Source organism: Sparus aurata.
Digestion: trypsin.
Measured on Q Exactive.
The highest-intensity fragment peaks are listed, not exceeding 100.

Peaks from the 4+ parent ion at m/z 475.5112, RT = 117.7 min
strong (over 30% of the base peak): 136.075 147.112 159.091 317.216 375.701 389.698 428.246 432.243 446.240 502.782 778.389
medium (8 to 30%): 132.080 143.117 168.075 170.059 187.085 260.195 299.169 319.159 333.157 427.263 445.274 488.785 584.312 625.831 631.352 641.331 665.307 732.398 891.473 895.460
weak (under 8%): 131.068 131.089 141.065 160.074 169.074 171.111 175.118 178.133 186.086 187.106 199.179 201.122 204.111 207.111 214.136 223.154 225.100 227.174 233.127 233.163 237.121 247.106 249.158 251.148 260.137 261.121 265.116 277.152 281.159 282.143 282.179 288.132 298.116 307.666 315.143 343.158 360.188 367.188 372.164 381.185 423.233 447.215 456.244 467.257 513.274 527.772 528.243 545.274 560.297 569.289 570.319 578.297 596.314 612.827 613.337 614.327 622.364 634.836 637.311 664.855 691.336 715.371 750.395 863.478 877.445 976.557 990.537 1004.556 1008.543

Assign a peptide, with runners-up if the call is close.
LGGREQHIIYTWQGLK (almost certain)

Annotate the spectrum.
159.091  imm W
389.698  b7²⁺
446.240  b8²⁺
778.389  b7
136.075  imm Y
502.782  b9²⁺
147.112  y1
428.246  y4-NH3
317.216  y3
445.274  y4
427.263  y4-H2O
625.831  b11-H2O²⁺
631.352  y5
891.473  b8
584.312  b10²⁺
641.331  b6
143.117  a2
895.460  y7
299.169  internal QGL
260.195  y2
732.398  y6
249.158  internal IY-CO
750.395  a7
186.086  internal QG
1008.543  y8
199.179  internal II-CO
863.478  a8
1004.556  b9
634.836  b11²⁺
171.111  b2
277.152  internal IY
315.143  internal WQ
265.116  internal YT
260.137  b7³⁺
381.185  b7-NH3²⁺
613.337  a6
513.274  b5
288.132  internal TW
307.666  y5-NH3²⁺
227.174  internal II
372.164  internal WQG
614.327  y5-NH3
990.537  y8-H2O
251.148  internal HI
715.371  y6-NH3
237.121  internal YT-CO
976.557  a9
247.106  internal YT-H2O
223.154  internal HI-CO
877.445  y7-H2O

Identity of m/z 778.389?
The ion b7 gives the peak at m/z 778.389; it corresponds to the first 7 residues (LGGREQH), charge 1+.